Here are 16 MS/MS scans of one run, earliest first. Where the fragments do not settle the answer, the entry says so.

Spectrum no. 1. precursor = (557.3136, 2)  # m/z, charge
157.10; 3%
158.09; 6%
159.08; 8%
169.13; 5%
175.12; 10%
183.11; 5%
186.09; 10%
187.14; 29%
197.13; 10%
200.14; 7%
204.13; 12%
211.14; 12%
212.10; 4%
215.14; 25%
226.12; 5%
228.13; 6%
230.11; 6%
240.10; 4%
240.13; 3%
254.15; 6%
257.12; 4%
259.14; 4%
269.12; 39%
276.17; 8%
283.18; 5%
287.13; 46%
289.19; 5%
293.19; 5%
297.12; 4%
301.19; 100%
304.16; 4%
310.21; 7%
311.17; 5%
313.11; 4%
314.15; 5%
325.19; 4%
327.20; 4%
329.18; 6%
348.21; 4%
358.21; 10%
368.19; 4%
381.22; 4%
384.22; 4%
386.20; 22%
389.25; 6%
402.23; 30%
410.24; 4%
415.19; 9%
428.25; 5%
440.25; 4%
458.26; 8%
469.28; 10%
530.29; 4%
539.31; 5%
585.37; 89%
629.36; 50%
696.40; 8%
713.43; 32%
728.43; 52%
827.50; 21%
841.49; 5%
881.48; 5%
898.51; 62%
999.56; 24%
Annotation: 301.19 (y3), 728.43 (y8), 629.36 (y7), 287.13 (b3), 269.12 (b3-H2O), 402.23 (y4), 386.20 (b4), 827.50 (y9), 204.13 (y2), 358.21 (a4), 469.28 (y10-H2O^2), 159.08 (b2), 200.14 (internal QV-CO), 230.11 (internal TQ), 329.18 (internal TQV), 228.13 (internal QV), 311.17 (internal TQV-H2O), 283.18 (y3-H2O), 428.25 (internal TQVV), 327.20 (internal QVV), 368.19 (b4-H2O), 259.14 (a3), 212.10 (internal TQ-H2O), 384.22 (y4-H2O), 157.10 (internal GV)
Candidate peptides:
  GTQVVAGVTPGK (prob. 0.90)
Monoisotopic mass: 1112.6190 Da; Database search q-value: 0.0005; Organism: Aquifex aeolicus

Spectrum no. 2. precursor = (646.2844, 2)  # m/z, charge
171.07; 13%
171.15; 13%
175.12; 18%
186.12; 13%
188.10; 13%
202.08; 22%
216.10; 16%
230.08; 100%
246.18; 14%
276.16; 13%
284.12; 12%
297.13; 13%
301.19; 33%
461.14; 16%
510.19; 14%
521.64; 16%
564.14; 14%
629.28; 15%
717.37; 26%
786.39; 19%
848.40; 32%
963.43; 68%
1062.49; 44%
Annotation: 230.08 (b2), 963.43 (y8), 1062.49 (y9), 848.40 (y7), 202.08 (a2), 276.16 (y2)
Candidate peptides:
  DNVDSDLQEEK (prob. 0.80)
  something unlisted (prob. 0.20)

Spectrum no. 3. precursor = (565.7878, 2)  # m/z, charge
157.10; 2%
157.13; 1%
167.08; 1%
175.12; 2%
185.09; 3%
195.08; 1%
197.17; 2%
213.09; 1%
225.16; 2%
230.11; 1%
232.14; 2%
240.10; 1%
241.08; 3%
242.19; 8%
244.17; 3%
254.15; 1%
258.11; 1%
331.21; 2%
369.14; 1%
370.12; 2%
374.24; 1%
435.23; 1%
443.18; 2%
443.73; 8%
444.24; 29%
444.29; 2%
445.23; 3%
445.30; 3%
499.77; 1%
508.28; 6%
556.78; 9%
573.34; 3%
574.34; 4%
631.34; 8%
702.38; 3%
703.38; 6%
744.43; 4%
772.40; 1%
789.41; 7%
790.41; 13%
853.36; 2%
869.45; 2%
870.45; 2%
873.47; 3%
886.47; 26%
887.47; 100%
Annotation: 556.78 (prec-H2O^2), 631.34 (y7), 242.19 (y2-H2O), 744.43 (y8), 873.47 (y9), 241.08 (b2-NH3), 370.12 (b3-NH3), 853.36 (b9-H2O), 374.24 (y4), 258.11 (b2), 240.10 (b2-H2O), 230.11 (a2), 369.14 (b3-H2O)
Candidate peptides:
  QEELGEAGGIK (prob. 0.90)
Monoisotopic mass: 1129.5615 Da; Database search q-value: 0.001; Organism: Aquifex aeolicus

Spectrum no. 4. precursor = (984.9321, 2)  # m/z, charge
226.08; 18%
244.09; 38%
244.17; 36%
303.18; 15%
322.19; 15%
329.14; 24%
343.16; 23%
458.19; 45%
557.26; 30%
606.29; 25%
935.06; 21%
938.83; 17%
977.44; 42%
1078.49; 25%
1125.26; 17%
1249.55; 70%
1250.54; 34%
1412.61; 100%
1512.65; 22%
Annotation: 1412.61 (y14), 1249.55 (y13), 458.19 (b4), 977.44 (y10), 244.09 (internal NE), 244.17 (y2), 557.26 (b5), 606.29 (y6), 1078.49 (y11), 329.14 (b3), 343.16 (internal NEV), 226.08 (internal NE-H2O)
Candidate peptides:
  VDNEVYGNTGGQESGMSPK (prob. 0.90)
Monoisotopic mass: 1967.8531 Da; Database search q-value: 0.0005; Organism: Aquifex aeolicus

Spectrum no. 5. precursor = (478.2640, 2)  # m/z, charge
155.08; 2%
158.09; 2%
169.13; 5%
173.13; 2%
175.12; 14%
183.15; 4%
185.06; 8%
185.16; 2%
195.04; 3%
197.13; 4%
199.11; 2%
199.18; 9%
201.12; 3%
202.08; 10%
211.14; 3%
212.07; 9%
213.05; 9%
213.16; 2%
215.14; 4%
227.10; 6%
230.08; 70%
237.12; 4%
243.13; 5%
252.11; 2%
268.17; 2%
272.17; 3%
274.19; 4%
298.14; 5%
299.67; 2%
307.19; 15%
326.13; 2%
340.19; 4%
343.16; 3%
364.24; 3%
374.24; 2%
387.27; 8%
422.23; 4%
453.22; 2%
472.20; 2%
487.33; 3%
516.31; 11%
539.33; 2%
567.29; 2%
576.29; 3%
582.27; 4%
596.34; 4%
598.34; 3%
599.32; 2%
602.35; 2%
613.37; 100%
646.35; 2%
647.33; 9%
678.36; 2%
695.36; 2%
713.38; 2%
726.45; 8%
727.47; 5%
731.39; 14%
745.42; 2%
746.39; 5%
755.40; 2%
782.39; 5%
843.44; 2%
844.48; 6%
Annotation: 613.37 (y5), 230.08 (b2), 307.19 (y5^2), 175.12 (y1), 516.31 (y4), 202.08 (a2), 213.05 (b2-NH3), 212.07 (b2-H2O), 726.45 (y6), 387.27 (y3), 227.10 (internal PE), 243.13 (internal EI), 274.19 (y2), 596.34 (y5-NH3), 340.19 (internal LPE), 215.14 (internal EI-CO), 183.15 (internal LP-CO), 211.14 (internal LP), 343.16 (b3), 185.16 (internal IV-CO), 213.16 (internal IV), 199.11 (internal PE-CO), 326.13 (b3-NH3), 158.09 (y1-NH3)
Candidate peptides:
  DNLPEIVR (prob. 0.99)
Monoisotopic mass: 954.5134 Da; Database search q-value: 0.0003; Organism: Aquifex aeolicus

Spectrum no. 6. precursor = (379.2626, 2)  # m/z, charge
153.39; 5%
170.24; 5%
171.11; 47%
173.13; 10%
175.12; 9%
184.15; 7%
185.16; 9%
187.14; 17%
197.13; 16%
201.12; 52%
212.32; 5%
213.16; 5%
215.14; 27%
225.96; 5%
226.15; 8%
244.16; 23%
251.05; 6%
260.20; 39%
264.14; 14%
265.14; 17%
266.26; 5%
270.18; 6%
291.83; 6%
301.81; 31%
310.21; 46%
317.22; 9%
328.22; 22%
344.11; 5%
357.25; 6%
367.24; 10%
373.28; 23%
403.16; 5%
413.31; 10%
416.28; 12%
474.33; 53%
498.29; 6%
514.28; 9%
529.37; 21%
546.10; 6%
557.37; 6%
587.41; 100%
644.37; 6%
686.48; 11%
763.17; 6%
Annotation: 587.41 (y5), 474.33 (y4), 171.11 (b2), 310.21 (internal ITL-H2O), 260.20 (y2), 373.28 (y3), 328.22 (internal ITL), 686.48 (y6)
Candidate peptides:
  AVITLLK (prob. 0.99)
Monoisotopic mass: 756.5109 Da; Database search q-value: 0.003; Organism: Aquifex aeolicus

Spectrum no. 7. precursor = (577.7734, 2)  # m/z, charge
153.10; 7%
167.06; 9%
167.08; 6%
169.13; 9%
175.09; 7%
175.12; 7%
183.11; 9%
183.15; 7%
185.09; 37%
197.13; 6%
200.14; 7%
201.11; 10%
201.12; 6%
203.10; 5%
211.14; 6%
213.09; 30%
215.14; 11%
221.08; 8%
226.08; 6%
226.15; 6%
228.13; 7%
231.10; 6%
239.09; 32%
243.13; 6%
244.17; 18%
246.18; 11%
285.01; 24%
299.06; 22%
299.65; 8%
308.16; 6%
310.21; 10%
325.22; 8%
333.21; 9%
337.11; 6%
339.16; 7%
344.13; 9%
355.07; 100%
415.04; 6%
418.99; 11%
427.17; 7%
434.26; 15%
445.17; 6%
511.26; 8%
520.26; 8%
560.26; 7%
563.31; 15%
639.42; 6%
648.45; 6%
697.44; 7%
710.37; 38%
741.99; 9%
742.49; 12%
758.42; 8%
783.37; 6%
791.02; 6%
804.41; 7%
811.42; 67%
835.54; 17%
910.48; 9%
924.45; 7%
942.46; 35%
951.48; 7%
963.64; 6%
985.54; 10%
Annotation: 811.42 (y7), 710.37 (y6), 185.09 (a2), 942.46 (y8), 213.09 (b2), 434.26 (y4), 563.31 (y5), 246.18 (y2), 344.13 (b3), 333.21 (y3), 520.26 (y9^2), 511.26 (y9-H2O^2), 924.45 (y8-H2O), 427.17 (b4-H2O), 445.17 (b4)
Candidate peptides:
  DPMTFETSVK (prob. 0.99)
Monoisotopic mass: 1153.5325 Da; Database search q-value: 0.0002; Organism: Aquifex aeolicus

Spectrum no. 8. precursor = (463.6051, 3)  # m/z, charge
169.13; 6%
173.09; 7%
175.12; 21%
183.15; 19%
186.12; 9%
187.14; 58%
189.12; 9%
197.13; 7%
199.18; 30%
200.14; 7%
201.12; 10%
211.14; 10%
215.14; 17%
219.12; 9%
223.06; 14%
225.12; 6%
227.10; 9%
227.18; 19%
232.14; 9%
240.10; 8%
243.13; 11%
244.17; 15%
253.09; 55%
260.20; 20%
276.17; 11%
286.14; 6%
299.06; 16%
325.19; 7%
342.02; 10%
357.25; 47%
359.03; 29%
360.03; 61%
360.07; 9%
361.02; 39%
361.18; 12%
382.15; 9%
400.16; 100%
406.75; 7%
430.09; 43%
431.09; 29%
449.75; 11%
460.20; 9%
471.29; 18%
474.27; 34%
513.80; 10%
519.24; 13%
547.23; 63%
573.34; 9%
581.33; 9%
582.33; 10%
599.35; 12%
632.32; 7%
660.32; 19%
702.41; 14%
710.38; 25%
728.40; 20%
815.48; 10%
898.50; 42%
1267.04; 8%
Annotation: 187.14 (a2), 898.50 (y8), 474.27 (y4), 175.12 (y1), 215.14 (b2), 361.18 (y3), 449.75 (y8^2), 513.80 (y9^2), 573.34 (y5), 232.14 (y2), 197.13 (b2-H2O)
Candidate peptides:
  TLFKPEVVLEGR at M+1 (prob. 0.99)
Monoisotopic mass: 1386.7871 Da; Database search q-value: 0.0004; Organism: Aquifex aeolicus

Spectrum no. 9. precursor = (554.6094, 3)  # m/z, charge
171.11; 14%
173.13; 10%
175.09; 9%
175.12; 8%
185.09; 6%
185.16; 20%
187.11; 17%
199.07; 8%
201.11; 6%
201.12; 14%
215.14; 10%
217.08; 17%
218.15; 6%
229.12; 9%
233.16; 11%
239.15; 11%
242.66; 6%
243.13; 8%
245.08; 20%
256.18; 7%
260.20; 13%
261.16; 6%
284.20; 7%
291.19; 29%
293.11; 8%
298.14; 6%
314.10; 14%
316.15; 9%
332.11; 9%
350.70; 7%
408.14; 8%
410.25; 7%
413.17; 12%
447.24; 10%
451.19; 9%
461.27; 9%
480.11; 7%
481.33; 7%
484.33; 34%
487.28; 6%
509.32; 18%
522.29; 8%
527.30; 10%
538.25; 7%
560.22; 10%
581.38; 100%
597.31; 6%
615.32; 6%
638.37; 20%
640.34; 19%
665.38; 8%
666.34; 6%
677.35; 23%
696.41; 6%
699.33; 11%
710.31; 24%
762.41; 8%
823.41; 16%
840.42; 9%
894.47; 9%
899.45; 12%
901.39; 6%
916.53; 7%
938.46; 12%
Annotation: 581.38 (y5), 484.33 (y4), 291.19 (y5^2), 245.08 (b2), 217.08 (a2), 314.10 (b3-H2O), 413.17 (b4-H2O), 560.22 (b5), 316.15 (internal ESV), 332.11 (b3), 175.12 (y1), 298.14 (internal ESV-H2O), 696.41 (y6), 242.66 (y4^2)
Candidate peptides:
  DESVEIYEDPPVIR at M+1 (prob. 0.99)
Monoisotopic mass: 1659.7992 Da; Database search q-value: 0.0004; Organism: Aquifex aeolicus

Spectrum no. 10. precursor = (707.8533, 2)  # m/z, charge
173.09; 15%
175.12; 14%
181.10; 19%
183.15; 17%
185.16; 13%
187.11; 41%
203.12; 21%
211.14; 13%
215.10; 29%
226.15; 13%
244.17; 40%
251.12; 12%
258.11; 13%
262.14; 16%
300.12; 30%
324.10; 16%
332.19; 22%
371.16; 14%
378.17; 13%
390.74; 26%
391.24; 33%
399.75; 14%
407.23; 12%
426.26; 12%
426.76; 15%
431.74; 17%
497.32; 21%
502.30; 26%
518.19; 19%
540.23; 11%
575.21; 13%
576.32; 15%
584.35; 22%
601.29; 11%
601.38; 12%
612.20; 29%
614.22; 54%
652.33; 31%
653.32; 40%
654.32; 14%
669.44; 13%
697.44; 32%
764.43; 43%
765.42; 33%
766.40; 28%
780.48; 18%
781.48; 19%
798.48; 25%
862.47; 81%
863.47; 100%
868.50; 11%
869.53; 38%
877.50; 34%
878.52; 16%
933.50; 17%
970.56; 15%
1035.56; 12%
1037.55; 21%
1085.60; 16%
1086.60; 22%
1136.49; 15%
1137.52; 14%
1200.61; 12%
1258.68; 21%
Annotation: 764.43 (y7), 187.11 (a2), 215.10 (b2), 502.30 (y5), 332.19 (y3), 1037.55 (y9), 378.17 (b3), 1200.61 (y10)
Candidate peptides:
  DVYC(+57.02)IYVAVGQK (prob. 0.80)
  something unlisted (prob. 0.20)

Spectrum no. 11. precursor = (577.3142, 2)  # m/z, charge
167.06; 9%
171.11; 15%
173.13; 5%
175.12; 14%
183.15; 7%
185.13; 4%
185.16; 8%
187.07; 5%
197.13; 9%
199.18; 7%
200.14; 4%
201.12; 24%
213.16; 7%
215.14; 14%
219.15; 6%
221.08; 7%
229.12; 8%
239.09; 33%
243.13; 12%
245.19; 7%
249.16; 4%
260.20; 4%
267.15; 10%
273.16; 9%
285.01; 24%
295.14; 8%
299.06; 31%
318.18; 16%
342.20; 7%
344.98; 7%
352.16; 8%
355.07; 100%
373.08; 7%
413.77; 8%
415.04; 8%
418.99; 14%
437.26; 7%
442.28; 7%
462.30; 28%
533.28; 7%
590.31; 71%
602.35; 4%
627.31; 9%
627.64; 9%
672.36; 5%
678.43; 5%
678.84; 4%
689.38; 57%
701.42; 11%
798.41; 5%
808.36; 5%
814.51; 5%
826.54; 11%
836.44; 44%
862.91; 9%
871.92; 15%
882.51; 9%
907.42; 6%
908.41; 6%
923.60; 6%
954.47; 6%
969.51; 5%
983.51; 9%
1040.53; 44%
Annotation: 590.31 (y5), 689.38 (y6), 836.44 (y7), 1040.53 (y9), 318.18 (b3), 171.11 (b2), 175.12 (y1), 983.51 (y8), 352.16 (internal GFF), 533.28 (y4)
Candidate peptides:
  IGFFVGQVMR (prob. 0.99)
Monoisotopic mass: 1152.6114 Da; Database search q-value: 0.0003; Organism: Aquifex aeolicus

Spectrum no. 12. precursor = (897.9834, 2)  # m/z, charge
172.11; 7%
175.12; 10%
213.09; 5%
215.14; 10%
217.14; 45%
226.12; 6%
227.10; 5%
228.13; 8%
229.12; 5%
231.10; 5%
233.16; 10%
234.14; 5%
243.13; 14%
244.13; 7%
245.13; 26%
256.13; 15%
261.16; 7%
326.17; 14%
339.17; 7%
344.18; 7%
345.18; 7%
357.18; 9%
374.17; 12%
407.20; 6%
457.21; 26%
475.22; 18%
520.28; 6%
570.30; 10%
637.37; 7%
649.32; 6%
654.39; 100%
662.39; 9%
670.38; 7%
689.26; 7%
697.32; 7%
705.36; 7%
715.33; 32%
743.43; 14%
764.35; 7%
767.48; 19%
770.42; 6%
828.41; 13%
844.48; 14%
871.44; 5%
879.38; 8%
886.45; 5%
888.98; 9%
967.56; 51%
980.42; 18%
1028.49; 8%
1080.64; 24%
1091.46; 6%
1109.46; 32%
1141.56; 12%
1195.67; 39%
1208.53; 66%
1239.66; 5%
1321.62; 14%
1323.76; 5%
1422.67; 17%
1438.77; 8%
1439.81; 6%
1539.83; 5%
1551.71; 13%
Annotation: 654.39 (y6), 967.56 (y9), 1195.67 (y11), 715.33 (b6), 1080.64 (y10), 767.48 (y7), 256.13 (b2), 243.13 (internal EI), 828.41 (b7), 1141.56 (b10), 215.14 (internal IT), 175.12 (y1), 357.18 (b3), 888.98 (prec-H2O^2), 662.39 (y12^2), 228.13 (a2), 1028.49 (b9), 697.32 (b6-H2O), 345.18 (internal TDK), 244.13 (internal DK), 339.17 (b3-H2O), 637.37 (y6-NH3), 770.42 (y14^2), 229.12 (internal DI), 1323.76 (y12), 1539.83 (y14)
Candidate peptides:
  (+27.99)-NITDKDIAEIPPLTAR (prob. 0.75)
  something unlisted (prob. 0.25)

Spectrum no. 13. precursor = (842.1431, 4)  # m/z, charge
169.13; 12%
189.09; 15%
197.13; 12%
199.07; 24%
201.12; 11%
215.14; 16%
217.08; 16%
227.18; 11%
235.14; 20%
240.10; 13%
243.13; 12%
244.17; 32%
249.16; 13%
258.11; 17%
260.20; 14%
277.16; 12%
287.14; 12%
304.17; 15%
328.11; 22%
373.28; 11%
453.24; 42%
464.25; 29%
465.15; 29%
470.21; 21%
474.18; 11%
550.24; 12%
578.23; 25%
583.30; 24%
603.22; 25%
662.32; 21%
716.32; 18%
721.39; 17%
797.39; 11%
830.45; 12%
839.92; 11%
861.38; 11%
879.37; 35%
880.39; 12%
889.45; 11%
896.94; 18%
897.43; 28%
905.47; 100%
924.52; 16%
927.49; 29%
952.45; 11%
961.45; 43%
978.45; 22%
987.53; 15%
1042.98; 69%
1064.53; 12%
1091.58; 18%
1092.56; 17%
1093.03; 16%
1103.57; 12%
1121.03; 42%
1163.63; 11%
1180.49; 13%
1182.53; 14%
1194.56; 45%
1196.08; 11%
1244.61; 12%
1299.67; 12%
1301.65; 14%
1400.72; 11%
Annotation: 905.47 (y8), 1042.98 (y18^2), 1194.56 (y21^2), 961.45 (y17^2), 453.24 (y8^2), 1121.03 (y20^2), 879.37 (b7), 244.17 (y2), 603.22 (b5), 199.07 (b2-H2O), 978.45 (b8), 328.11 (b3-H2O), 716.32 (b6), 896.94 (y16^2), 1091.58 (y10), 258.11 (internal EQ), 721.39 (y6), 215.14 (internal EL-CO), 217.08 (b2), 304.17 (internal VFG), 189.09 (a2), 1182.53 (b10), 249.16 (internal LY-CO), 240.10 (internal EQ-H2O), 243.13 (internal EL), 277.16 (internal LY), 169.13 (internal VP-CO), 197.13 (internal VP), 1299.67 (y12), 839.92 (y15^2), 861.38 (b7-H2O), 474.18 (b4), 952.45 (y17-H2O^2), 1400.72 (y13)
Candidate peptides:
  DTEQELYVFGVYENYDTHASVPSGYEKPK (prob. 0.99)
Monoisotopic mass: 3364.5412 Da; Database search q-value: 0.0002; Organism: Aquifex aeolicus

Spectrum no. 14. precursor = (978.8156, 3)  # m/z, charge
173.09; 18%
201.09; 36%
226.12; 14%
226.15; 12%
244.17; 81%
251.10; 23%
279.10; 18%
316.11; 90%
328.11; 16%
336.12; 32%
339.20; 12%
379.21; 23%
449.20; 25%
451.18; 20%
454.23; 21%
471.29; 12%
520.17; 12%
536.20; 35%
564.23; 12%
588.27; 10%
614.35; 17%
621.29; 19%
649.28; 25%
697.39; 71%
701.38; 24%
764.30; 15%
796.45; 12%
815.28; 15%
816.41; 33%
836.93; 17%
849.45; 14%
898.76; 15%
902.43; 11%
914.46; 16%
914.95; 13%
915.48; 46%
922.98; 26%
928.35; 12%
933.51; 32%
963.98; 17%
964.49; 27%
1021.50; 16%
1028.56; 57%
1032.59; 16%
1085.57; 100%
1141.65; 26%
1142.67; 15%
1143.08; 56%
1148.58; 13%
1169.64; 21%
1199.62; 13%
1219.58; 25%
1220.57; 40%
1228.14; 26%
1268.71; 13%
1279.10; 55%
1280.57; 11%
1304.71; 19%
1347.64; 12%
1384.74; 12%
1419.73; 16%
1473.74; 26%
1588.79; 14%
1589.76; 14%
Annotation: 1085.57 (y20^2), 316.11 (b3), 244.17 (y2), 697.39 (y7), 1143.08 (y21^2), 201.09 (b2), 536.20 (b5), 336.12 (internal DYG), 933.51 (y9), 1228.14 (y23^2), 922.98 (y17^2), 449.20 (internal DYGI), 649.28 (b6), 251.10 (internal DY-CO), 1169.64 (y11), 454.23 (internal PEGAV), 621.29 (a6), 279.10 (internal DY), 173.09 (a2), 328.11 (internal DPD), 1032.59 (y10), 764.30 (b7), 849.45 (y16^2), 1268.71 (y12), 1199.62 (y22^2), 471.29 (y5), 796.45 (y8), 226.15 (y2-H2O)
Candidate peptides:
  AEDYGIDPDIFSQVDVHVHVPEGAVPK at M+1 (prob. 0.99)
Monoisotopic mass: 2932.4243 Da; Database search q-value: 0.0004; Organism: Aquifex aeolicus

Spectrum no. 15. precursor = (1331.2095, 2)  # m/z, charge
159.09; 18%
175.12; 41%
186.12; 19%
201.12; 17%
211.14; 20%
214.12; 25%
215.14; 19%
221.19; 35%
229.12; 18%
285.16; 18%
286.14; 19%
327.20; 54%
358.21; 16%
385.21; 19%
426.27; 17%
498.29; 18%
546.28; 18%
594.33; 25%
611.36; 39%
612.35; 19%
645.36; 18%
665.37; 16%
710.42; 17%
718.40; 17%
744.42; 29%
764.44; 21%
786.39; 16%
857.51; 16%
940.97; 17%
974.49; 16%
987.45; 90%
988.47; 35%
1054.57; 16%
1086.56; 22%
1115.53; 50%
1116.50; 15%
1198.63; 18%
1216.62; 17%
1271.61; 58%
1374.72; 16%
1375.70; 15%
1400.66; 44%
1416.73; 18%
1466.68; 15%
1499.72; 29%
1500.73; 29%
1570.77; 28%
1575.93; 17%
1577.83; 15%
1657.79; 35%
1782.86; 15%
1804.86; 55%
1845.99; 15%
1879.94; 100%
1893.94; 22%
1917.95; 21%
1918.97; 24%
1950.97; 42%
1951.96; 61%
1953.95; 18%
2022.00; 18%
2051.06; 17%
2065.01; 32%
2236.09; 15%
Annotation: 1879.94 (y17), 327.20 (b3), 1950.97 (y18), 611.36 (b6), 594.33 (b6-NH3), 214.12 (b2), 764.44 (b8-NH3), 186.12 (a2), 285.16 (internal VNA), 718.40 (y6), 710.42 (b7), 426.27 (b4), 1782.86 (y16)
Candidate peptides:
  NVLVNAVAPGFIETDMTAVLSEEIK at M+1 (prob. 0.90)
Monoisotopic mass: 2659.3779 Da; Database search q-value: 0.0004; Organism: Aquifex aeolicus

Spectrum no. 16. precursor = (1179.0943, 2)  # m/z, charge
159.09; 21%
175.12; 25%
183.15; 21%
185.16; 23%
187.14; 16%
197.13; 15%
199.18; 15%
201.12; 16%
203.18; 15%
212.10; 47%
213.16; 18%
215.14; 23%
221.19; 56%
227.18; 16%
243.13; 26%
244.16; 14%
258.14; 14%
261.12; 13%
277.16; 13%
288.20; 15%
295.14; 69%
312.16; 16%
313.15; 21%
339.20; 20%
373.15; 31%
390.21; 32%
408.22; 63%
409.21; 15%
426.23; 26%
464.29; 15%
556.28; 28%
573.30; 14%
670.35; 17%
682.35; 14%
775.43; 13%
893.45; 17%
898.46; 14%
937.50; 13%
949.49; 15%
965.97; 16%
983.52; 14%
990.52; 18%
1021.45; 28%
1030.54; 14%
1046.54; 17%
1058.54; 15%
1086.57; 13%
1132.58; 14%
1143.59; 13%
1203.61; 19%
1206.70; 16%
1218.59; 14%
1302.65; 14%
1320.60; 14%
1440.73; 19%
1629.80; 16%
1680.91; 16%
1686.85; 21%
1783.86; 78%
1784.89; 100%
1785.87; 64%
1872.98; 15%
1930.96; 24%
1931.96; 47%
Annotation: 1783.86 (y16), 295.14 (b3-H2O), 408.22 (b4-H2O), 212.10 (b2), 1931.96 (b18-H2O), 1021.45 (y9), 556.28 (b5-NH3), 426.23 (b4), 1930.96 (y17), 159.09 (immonium W), 1686.85 (y15), 313.15 (b3), 670.35 (b6), 965.97 (y17^2), 1629.80 (y14), 464.29 (internal PGPLV), 409.21 (b4-NH3), 1320.60 (y11), 573.30 (b5), 258.14 (y2-H2O)
Candidate peptides:
  NPTIFPGPLVLWGWNADAMEK at M+1 (prob. 0.90)
Monoisotopic mass: 2355.1722 Da; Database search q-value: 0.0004; Organism: Aquifex aeolicus

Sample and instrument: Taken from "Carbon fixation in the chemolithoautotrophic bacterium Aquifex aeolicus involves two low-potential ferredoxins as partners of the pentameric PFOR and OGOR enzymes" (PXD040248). Origin (species): Aquifex aeolicus. Sample conditions: strain: VF5; material: cells; medium: SME mineral medium with thiosulfate under H2/CO2; time: late exponential phase; extract: total protein extract (5% SDS), S-Trap digestion. For digestion, trypsin was used. For these measurements the instrument was Q Exactive and fragmentation was done by HCD.